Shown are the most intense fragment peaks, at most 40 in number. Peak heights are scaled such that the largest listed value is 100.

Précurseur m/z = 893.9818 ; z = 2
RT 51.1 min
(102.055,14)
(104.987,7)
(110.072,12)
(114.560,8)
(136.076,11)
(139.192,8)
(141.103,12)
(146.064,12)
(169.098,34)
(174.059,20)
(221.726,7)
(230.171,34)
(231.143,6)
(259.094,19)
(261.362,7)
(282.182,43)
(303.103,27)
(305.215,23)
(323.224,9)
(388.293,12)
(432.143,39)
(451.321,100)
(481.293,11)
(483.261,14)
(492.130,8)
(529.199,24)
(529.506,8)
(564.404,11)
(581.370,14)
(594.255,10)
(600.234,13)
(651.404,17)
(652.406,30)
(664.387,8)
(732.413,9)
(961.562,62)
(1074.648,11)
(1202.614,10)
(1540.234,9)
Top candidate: (ac)-MEEPALLPGENIK(tmtpro), high, 90%
Molecular formula: C73[13C]7H132N16[15N]2O25S; Calculated monoisotopic mass: 1785.9507 Da; Error: -0.9 ppm; Bonds covered: 9 of 12; Source protein: Phosphatidylinositol-3,5-bisphosphate 3-phosphatase MTMR2 (Mtmr2, Q9Z2D1); Taxon: Mus musculus; Neutral mass: 1785.949 Da
Interpreted peaks: E immonium at 102.055 | PA-CO internal at 141.103 | a1 at 146.064 | PA internal at 169.098 | b1 at 174.059 | EE internal at 259.094 | PAL internal at 282.182 | b2 at 303.103 | whole tag at 305.215 | b3 at 432.143 | y1 at 451.321 | y6^2+ at 481.293 | b4 at 529.199 | y2 at 564.404 | b5 at 600.234 | y6 at 961.562 | y7 at 1074.648

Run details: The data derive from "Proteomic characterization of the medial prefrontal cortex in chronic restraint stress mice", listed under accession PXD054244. The sample was sourced from Mus musculus. Peptides were produced with trypsin as the protease. Source instrument: Orbitrap Fusion Lumos.